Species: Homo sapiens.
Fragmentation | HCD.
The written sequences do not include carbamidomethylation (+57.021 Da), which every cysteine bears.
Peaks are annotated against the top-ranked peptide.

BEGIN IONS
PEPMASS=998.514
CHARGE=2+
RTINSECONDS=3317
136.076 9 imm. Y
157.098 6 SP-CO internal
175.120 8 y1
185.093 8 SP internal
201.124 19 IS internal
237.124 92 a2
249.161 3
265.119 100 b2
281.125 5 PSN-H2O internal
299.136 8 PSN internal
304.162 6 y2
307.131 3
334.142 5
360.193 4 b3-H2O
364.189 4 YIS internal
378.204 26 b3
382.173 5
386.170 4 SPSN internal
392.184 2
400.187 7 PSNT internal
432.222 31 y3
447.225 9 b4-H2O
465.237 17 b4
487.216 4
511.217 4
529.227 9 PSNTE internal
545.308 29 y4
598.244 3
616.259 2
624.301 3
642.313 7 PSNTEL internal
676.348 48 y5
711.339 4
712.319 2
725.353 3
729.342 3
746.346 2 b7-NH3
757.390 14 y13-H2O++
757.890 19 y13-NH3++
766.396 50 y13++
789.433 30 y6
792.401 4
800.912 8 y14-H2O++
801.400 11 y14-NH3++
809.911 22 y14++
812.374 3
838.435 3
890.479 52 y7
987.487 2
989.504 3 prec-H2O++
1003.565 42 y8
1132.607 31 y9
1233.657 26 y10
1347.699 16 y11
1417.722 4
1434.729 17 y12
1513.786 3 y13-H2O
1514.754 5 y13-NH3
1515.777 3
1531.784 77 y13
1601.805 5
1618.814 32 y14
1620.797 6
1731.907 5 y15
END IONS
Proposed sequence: TYISPSNTELTLMIQER
Confidence: near certain
Mods: none | Molecular formula: C86H142N22O30S | Calculated mass: 1994.9983 Da | Organism: Homo sapiens | Precursor neutral mass: 1995.013 Da | Order not shown by the fragments: T1-Y2